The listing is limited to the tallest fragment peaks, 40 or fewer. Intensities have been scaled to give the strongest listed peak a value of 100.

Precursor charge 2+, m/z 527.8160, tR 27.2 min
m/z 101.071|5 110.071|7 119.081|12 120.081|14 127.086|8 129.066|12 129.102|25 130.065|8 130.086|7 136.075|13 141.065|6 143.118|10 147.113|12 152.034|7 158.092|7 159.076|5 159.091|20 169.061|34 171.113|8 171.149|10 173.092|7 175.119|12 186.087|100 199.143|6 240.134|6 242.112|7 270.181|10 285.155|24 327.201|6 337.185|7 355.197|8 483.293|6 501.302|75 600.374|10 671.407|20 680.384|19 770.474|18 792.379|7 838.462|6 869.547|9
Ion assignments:
147.113	y1
501.302	y5
600.374	y6
671.407	y7
770.474	y8
869.547	y9
186.087	b2
285.155	b3
129.102	y1-H2O
130.086	y1-NH3
483.293	y5-H2O
327.201	y7-H2O++
169.061	b2-NH3
158.092	a2
143.118	internal VA-CO
171.113	internal VA
171.149	internal VV-CO
199.143	internal VV
242.112	internal PGS
270.181	internal VVA
355.197	internal PGSI
101.071	imm Q
Ranked matches:
1) GQVVAVPGSIK	near certain
Modifications: none
Molecular formula: C47H83N13O14
Theoretical neutral mass: 1053.6182 Da
Backbone bonds with an ion: 6 of 10
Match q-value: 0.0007
Protein match: Elongation factor Tu (PCOR1329_LOCUS12510, A0ABN9QQC6)
Position in protein: 75-85
Measured neutral mass: 1053.617 Da
Order not fixed by the main ion series: G1-Q2, P7-I10

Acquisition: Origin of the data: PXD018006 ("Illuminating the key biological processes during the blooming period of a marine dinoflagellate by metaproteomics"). Source organism: Prorocentrum donghaiense. Experimental condition: material: cells (field phytoplankton); setting: coastal sea, dinoflagellate bloom area; extract: tryptic peptides, high-pH reversed-phase fraction. Proteins were proteolysed with trypsin. Fragmentation by HCD; spectra measured on Q Exactive HF.